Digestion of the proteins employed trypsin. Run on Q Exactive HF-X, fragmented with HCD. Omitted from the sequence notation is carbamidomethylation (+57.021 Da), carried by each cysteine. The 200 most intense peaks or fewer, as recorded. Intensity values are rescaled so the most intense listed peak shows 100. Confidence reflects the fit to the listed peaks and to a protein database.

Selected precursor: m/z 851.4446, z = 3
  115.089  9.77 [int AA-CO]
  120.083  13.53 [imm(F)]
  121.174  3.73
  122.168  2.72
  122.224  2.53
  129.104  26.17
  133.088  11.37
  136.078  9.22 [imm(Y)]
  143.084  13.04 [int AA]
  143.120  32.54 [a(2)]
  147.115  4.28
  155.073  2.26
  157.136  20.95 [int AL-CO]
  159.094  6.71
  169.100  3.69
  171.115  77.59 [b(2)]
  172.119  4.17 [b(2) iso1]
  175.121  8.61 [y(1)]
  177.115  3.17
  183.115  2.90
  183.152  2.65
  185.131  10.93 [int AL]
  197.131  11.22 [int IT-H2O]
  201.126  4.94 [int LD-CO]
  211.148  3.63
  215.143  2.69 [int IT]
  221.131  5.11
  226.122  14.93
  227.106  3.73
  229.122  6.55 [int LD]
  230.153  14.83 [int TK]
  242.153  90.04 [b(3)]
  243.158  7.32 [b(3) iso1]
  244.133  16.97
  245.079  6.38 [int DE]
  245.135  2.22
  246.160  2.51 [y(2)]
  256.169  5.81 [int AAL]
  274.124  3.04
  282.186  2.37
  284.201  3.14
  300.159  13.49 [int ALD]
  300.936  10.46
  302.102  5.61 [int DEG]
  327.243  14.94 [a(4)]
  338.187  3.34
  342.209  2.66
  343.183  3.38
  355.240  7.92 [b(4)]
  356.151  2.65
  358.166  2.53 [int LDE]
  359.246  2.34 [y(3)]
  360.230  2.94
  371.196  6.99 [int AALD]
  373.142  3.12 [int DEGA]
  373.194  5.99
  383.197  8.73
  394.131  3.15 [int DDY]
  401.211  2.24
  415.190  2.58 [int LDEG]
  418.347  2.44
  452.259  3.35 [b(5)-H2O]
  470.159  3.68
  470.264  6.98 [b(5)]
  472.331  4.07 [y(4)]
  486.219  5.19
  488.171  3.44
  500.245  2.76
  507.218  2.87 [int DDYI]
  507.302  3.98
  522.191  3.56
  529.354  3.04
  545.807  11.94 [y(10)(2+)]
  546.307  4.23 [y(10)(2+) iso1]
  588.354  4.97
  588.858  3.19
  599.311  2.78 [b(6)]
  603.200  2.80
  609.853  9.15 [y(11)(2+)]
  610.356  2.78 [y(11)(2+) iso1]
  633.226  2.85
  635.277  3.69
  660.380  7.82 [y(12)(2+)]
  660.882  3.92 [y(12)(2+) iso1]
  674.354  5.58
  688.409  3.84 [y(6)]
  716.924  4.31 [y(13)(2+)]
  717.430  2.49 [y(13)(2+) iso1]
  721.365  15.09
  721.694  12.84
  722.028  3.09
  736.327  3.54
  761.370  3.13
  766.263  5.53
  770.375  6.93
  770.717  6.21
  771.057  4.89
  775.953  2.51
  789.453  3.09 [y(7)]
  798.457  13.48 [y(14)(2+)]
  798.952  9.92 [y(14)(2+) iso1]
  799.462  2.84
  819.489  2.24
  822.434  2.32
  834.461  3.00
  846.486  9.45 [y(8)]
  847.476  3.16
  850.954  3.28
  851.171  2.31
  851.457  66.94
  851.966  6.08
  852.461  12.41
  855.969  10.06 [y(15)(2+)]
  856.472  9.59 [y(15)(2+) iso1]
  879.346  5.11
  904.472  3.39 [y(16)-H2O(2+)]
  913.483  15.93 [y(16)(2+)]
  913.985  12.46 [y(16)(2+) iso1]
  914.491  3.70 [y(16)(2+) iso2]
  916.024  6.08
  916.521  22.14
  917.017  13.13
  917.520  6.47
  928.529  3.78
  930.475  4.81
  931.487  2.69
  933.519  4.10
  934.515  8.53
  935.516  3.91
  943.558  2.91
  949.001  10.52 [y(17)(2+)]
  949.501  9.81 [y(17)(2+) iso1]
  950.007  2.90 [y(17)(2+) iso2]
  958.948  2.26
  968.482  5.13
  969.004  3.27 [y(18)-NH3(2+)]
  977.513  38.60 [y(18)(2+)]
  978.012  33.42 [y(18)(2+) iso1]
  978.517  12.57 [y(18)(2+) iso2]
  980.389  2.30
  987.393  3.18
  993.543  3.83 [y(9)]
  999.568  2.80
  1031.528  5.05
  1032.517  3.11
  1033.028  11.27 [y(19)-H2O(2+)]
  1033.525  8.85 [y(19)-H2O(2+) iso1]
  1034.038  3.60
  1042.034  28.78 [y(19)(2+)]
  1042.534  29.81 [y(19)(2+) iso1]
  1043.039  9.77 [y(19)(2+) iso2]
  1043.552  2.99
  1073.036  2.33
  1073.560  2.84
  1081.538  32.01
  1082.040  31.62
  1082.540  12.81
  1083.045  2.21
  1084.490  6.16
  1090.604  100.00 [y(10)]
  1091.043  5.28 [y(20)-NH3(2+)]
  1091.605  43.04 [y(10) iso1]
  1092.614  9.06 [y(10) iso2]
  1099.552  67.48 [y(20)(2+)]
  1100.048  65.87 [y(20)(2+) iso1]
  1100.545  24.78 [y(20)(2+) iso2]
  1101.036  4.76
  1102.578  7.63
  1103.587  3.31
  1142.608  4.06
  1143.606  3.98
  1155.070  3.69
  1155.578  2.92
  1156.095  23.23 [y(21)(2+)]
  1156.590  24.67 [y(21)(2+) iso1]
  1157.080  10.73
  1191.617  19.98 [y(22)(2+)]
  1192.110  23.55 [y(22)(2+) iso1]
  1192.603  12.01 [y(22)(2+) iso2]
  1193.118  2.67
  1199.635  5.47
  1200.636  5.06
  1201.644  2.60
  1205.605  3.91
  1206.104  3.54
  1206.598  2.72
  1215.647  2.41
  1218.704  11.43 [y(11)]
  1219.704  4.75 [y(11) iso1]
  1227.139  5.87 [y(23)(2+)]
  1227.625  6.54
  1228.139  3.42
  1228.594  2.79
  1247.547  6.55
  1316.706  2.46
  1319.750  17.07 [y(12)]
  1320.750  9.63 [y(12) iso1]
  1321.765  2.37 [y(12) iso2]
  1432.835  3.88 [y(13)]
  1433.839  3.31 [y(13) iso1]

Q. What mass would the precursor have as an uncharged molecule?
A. 2551.312 Da; that is (m/z − 1.00728) times 3.

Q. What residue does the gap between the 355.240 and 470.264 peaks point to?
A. Delta = 115.024; match: aspartate (D) (residue mass 115.027).

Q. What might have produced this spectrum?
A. VAALDEGADDYITKPFGTSELLAR (prob. 99%)

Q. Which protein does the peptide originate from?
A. DNA-binding response regulator (CKN69_03195, A0A2R7ZQL4, Carnobacterium divergens), residues 90 to 113 (shared; other genes: 1).

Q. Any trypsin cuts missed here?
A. None were missed.

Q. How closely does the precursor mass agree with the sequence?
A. The expected m/z is 851.4341, making the error +12.3 ppm.